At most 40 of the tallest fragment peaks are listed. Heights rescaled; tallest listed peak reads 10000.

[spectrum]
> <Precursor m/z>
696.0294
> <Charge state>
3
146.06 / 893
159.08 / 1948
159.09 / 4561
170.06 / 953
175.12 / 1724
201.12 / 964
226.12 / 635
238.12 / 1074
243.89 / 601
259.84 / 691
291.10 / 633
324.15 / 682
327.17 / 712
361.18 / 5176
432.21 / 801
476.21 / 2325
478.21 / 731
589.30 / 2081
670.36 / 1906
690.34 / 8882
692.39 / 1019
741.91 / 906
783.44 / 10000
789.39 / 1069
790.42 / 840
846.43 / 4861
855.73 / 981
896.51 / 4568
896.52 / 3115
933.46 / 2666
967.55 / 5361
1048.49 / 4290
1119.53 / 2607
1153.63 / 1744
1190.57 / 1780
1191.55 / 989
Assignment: RPVTTDLLAADSGVTLDE[Carbamidomethyl]R
Probability correct: 0.75
Alternatives: other (0.25)
Observed mass: 2085.066 Da
Annotation: 175.12: y1; 201.12: int. VT; 327.17: b6-NH3++; 361.18: y2; 476.21: y3; 589.30: y4; 670.36: b6; 690.34: y5; 783.44: b7; 846.43: y7; 896.52: b8; 933.46: y8; 967.55: b9; 1048.49: y9; 1119.53: y10; 1153.63: b11; 1190.57: y11

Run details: The sample derives from Pseudomonas aeruginosa BWHPSA046. Target proteins of the cyclophostin/cyclipostin analog inhibitor probe CyC32yne were captured from a total lysate of Pseudomonas aeruginosa PAO1 by click-chemistry activity-based protein profiling. Probe-treated lysate was compared with a DMSO control lysate by label-free proteomics. Recorded for this sample: strain: PAO1; material: total cell lysate; extract: streptavidin enrichment of desthiobiotin-clicked proteins. Peptides were produced with trypsin as the protease. MS/MS acquired on Q Exactive Plus. Where isotope peaks gave a fragment's charge, it was converted to its singly charged m/z.